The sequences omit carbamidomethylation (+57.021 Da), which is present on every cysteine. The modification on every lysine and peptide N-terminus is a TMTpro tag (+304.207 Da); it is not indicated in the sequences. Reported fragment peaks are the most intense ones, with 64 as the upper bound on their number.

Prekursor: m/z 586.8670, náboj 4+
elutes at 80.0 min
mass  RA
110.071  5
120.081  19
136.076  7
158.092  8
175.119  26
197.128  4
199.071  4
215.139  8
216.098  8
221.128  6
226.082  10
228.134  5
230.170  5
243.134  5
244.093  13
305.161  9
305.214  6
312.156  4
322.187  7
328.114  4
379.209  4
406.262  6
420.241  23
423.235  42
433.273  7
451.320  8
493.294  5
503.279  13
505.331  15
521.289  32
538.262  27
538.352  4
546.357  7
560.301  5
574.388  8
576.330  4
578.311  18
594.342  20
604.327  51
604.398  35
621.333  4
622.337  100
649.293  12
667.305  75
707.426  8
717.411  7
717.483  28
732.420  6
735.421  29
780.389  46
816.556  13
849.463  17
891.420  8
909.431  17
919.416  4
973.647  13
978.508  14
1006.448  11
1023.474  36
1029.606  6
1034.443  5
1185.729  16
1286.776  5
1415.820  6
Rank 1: TVVIVIETPDGVPIKR
Confidence: secure, 99%
Competing matches: none in contention
Chemical formula: C95[13C]14H188N22[15N]4O29; Calculated monoisotopic mass: 2343.4387 Da; Precursor error: +0.1 ppm; Cleavages seen: 10 of 15; From protein: Complement C3 (C3, P01026); Measured neutral mass: 2343.439 Da
Assigned peaks: y1 (175.119) | y6 (973.647) | y8 (1185.729) | y9 (1286.776) | y10 (1415.820) | b1 (406.262) | b2 (505.331) | b3 (604.398) | b4 (717.483) | b5 (816.556) | y1-NH3 (158.092) | whole tag (305.214)
Probable second peptide in the scan: DTTINEIEDTFR (3+, m/z 586.63): y2 (322.187) | y3 (423.235) | b2 (521.289) | y4 (538.262) | b3 (622.337) | y5 (667.305) | b4 (735.421) | y6 (780.389) | b5 (849.463) | y7 (909.431) | b6 (978.508) | y8 (1023.474)

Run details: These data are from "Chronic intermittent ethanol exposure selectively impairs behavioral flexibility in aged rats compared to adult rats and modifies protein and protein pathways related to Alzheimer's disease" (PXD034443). Sample species: Rattus norvegicus. Experimental condition: material: hippocampus; time: young adult (8 weeks old at start); tmt mix: ethanol gavage and water gavage rats; fraction: 10. Proteolysis: trypsin. Analysis was carried out on Q Exactive HF.